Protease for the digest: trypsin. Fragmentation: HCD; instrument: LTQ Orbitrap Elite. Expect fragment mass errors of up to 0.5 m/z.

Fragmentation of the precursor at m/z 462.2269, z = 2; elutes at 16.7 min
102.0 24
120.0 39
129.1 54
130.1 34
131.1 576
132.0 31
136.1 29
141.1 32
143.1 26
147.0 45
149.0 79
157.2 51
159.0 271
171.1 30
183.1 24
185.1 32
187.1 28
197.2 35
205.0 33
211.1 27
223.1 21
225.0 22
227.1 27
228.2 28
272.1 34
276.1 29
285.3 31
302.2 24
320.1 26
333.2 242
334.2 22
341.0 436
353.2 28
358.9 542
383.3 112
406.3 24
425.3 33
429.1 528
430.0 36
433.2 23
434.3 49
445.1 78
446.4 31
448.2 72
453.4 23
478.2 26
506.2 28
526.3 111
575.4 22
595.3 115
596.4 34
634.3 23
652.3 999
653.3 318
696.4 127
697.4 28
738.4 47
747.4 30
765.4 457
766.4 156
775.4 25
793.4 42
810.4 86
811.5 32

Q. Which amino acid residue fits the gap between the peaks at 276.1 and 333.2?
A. The gap is 57.1, which matches glycine (G), residue mass 57.0.

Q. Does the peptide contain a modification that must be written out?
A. Modifications to report: none.

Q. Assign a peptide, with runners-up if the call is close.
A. SAIGFDGEK [very high, 99%]

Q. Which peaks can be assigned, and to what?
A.
| m/z | ion |
|---|---|
| 147.0 | y1 +K |
| 276.1 | y2 +E |
| 333.2 | y3 +G |
| 595.3 | y5 +FD |
| 652.3 | y6 +G |
| 765.4 | y7 +I |
| 383.3 | y7^2 |
| 159.0 | b2 +SA |
| 272.1 | b3 +I |
| 129.1 | y1-H2O |
| 634.3 | y6-H2O |
| 747.4 | y7-H2O |
| 141.1 | b2-H2O |
| 131.1 | a2 |
| 120.0 | F immonium |
| 596.4 | y5+i |
| 653.3 | y6+i |
| 766.4 | y7+i |

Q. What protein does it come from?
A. HYR domain-containing protein (Ccel_3197, B8I0G1, Ruminiclostridium cellulolyticum), residues 179 to 187.

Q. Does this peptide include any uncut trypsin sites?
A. It has none.